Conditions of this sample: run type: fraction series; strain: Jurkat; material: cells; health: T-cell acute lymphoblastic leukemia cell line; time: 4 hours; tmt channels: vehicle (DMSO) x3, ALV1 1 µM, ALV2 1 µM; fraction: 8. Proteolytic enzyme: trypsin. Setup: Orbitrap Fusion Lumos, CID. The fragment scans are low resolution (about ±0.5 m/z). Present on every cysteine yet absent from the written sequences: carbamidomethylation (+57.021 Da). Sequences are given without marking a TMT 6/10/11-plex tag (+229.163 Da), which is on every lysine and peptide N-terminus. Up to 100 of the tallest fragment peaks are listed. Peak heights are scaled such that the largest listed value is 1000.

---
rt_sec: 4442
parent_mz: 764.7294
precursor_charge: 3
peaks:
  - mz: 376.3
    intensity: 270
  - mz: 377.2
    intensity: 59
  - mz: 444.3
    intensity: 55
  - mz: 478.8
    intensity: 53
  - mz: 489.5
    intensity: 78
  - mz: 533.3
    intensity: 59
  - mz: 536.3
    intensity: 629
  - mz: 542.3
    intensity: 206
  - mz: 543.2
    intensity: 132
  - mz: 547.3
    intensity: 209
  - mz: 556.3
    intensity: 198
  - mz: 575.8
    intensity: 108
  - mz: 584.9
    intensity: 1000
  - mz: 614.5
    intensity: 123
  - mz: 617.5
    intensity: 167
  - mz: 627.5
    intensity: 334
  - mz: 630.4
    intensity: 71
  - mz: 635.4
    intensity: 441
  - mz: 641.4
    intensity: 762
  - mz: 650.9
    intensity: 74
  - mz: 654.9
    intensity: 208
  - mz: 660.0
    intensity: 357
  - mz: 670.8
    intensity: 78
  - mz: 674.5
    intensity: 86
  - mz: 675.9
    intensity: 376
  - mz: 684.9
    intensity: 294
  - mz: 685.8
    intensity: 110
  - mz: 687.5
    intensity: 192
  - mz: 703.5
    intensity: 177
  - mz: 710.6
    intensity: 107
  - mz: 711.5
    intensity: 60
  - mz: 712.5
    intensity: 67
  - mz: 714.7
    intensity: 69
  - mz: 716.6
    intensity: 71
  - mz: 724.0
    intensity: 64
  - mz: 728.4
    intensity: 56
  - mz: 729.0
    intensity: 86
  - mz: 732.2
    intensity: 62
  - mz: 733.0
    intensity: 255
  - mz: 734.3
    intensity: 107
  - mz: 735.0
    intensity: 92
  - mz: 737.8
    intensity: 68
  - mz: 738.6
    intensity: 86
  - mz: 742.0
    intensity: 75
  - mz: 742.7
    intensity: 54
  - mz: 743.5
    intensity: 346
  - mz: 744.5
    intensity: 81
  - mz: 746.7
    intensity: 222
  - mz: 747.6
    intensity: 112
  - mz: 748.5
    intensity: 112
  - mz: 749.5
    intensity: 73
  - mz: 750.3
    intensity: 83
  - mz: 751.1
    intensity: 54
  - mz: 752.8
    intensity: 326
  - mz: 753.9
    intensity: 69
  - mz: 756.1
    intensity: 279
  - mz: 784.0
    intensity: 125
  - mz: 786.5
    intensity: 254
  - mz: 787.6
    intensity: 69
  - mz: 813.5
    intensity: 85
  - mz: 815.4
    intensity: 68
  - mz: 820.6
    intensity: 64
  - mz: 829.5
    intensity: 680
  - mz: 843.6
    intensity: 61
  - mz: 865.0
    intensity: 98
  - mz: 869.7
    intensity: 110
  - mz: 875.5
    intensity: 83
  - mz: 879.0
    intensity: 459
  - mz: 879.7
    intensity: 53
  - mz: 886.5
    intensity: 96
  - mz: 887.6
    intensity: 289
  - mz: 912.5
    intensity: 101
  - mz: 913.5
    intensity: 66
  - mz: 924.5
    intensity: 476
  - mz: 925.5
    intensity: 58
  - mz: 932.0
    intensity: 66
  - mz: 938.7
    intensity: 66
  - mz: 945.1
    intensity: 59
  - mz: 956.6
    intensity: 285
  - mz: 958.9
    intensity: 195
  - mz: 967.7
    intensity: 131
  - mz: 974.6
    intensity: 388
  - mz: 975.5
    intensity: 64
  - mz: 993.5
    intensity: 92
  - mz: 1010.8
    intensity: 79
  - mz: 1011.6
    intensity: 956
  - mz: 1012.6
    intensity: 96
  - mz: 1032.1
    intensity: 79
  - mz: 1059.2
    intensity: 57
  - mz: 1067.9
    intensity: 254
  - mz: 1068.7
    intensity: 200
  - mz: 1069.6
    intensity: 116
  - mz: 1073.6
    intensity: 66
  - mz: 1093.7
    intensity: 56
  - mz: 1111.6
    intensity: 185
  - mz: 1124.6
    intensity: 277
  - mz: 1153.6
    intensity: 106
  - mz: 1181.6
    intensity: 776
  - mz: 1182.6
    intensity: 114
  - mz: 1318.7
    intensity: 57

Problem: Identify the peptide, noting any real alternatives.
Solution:
1. EALSGVTSHGLSCEVCK - almost certain

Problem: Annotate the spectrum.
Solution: y1 (376.3), y1 iso1 (377.2), b8-H2O++ (478.8), y2 (536.3), b9-H2O++ (547.3), b9++ (556.3), b10-H2O++ (575.8), b10++ (584.9), b4 (630.4), y3 (635.4), b11++ (641.4), y9++ (660.0), b12-H2O++ (675.9), b12++ (684.9), b5 (687.5), y10++ (703.5), b13-H2O++ (756.1), b6 (786.5), b6 iso1 (787.6), b14++ (829.5), y14++ (875.5), b15++ (879.0), b7 (887.6), y5 (924.5), y5 iso1 (925.5), y15++ (932.0), y16++ (967.7), b8 (974.6), b8 iso1 (975.5), y6-H2O (993.5), y6 (1011.6), y6 iso1 (1012.6), b9 (1111.6), y7 (1124.6), y8 (1181.6), y8 iso1 (1182.6), y9 (1318.7)